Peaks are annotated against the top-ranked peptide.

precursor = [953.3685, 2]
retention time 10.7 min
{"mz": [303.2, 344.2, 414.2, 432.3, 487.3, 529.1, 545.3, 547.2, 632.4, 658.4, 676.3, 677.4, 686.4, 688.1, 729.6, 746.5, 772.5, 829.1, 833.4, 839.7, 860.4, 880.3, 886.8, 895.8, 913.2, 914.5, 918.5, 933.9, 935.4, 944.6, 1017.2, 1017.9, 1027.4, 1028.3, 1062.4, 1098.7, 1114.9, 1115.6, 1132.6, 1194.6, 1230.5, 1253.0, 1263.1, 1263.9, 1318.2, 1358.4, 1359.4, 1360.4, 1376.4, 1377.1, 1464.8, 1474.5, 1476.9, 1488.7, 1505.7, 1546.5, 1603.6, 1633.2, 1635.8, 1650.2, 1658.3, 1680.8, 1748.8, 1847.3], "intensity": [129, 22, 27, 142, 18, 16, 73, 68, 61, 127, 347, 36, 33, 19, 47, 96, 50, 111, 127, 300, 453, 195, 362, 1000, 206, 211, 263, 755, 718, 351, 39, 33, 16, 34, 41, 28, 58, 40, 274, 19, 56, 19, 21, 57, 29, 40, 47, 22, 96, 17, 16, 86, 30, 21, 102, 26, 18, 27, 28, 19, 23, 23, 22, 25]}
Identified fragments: 303.2 = y2 | 432.3 = y3 | 547.2 = y4 | 676.3 = y5 | 344.2 = b1 | 545.3 = b3 | 632.4 = b4 | 746.5 = b5 | 913.2 = b6 | 1028.3 = b7 | 1115.6 = b8 | 1230.5 = b9 | 1359.4 = b10 | 1474.5 = b11 | 1603.6 = b12 | 658.4 = y5-H2O | 1062.4 = y9-H3PO4 | 1132.6 = b9-H3PO4 | 1376.4 = b11-H3PO4 | 1505.7 = b12-H3PO4 | 944.6 = precursor-H2O^2+ | 677.4 = y5 M+1 | 1360.4 = b10 M+1
Best hit: [TMT6plex]-NSNSNS[Phospho]DSDEDEQR
How sure: low
Alternatives: [TMT6plex]-NSNSNSDS[Phospho]DEDEQR (low)
Protein match: RNA polymerase-associated protein CTR9 homolog (CTR9, Q6PD62) | Neutral mass: 1904.722 Da

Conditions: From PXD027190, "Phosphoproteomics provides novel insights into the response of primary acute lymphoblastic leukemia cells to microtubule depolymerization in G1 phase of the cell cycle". Taxonomy: Homo sapiens. Conditions of this sample: strain: ALL-5 primary acute lymphoblastic leukemia cells; material: cells (G1 phase, elutriated); health: acute lymphoblastic leukemia; medium: Iscove's Modified Dulbecco's Medium with supplements; extract: phosphopeptide enriched (TiO2 and Fe-NTA). Digestion was done with trypsin. Acquisition was done on Orbitrap Fusion Lumos. Fragment tolerance: 0.5 m/z.